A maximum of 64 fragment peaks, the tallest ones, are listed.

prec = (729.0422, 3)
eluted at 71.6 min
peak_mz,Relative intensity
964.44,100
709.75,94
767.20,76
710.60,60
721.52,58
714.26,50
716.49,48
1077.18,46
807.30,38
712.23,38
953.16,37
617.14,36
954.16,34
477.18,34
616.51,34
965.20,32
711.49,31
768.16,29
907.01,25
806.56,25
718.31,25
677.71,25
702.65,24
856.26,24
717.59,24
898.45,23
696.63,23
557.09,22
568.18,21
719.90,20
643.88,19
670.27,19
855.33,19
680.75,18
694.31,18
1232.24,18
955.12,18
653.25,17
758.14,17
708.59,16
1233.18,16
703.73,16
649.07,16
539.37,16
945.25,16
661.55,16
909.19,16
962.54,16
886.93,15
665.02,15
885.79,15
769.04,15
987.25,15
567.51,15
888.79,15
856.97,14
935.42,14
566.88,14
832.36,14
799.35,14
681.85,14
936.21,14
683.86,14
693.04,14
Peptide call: MEISQGPYQVVWPIPAGANK (90%)
Modified residues: none
Intensity explained: 17%
Backbone bonds with an ion: 4 of 19
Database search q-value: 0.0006
Observed mass: 2184.105 Da
Fragment ions: y6-H2O+ 539.37; b10++ 567.51; b11++ 617.14; y7+ 670.27; b12++ 709.75; y8+ 767.20; y8+ 13C 768.16

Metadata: The sample was digested using trypsin. Fragmentation type: CID. Low-resolution MS/MS; allow 0.5 m/z on fragment masses.